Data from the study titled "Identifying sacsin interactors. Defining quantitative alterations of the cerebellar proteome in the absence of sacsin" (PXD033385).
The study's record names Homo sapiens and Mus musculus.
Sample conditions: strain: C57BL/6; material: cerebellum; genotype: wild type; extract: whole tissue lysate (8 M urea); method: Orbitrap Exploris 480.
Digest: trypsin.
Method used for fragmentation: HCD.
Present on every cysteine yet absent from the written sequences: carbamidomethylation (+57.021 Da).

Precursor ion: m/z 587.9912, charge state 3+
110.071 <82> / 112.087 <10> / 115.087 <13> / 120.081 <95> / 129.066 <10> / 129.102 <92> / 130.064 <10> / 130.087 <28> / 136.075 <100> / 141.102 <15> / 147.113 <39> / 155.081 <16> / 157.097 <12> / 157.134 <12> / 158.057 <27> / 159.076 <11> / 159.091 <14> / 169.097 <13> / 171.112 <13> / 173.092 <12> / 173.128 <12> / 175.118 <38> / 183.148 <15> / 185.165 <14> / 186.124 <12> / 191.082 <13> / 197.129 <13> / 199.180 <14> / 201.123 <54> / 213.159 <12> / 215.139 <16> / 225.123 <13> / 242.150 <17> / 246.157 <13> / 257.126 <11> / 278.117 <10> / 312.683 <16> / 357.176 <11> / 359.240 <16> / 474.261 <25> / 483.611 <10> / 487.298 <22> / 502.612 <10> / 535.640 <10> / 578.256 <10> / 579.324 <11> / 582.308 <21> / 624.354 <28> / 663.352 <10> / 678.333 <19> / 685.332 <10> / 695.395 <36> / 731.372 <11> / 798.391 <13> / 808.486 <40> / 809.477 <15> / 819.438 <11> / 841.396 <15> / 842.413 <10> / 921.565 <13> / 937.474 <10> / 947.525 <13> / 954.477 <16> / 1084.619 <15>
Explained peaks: H immonium at 110.071 | R-NH3 immonium at 112.087 | Y immonium at 136.075 | b1 at 158.057 | y1 at 175.118 | y2 at 246.157 | b2 at 257.126 | y5++ at 312.683 | y3 at 359.240 | y12+++ at 483.611 | y4 at 487.298 | y13+++ at 502.612 | y14+++ at 535.640 | parent-NH3+++ at 582.308 | y5 at 624.354 | b6 at 678.333 | y6 at 695.395 | y7 at 808.486 | b7 at 841.396 | y8 at 921.565 | b8 at 954.477 | y9 at 1084.619
Call: [Carbamyl]-NVGHNIYILAHQLAR
How sure: probable, 90%
Mass error: +4.7 ppm | Cleavages seen: 12 of 14 | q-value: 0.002 | Observed mass: 1760.952 Da